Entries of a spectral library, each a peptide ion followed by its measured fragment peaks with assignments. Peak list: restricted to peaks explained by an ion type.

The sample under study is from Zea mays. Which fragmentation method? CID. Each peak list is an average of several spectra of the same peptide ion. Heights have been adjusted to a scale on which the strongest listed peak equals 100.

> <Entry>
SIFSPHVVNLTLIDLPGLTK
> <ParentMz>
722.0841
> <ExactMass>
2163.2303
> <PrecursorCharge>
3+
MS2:
418.262 (5) [y4]
428.750 (13) [y8++]
515.312 (14) [y5]
539.288 (19) [b10-NH3++]
547.797 (9) [b10++]
589.311 (20) [b11-H2O++]
598.316 (11) [b11++]
628.397 (25) [y6]
645.859 (13) [b12-H2O++]
646.355 (13) [b12-NH3++]
654.865 (10) [b12++]
716.395 (6) [precursor-NH3+++]
743.417 (100) [y7]
856.503 (49) [y8]
867.447 (7) [b8]
900.008 (4) [y17-H2O++]
969.590 (29) [y9]
981.504 (12) [b9]
982.542 (27) [y18++]
983.057 (26) [y18++ M+1]
1070.633 (8) [y10]
1094.582 (18) [b10]
1177.634 (9) [b11-H2O]
1178.621 (14) [b11-NH3]
1195.641 (11) [b11]
1308.715 (5) [b12]
Posterior probability: 99%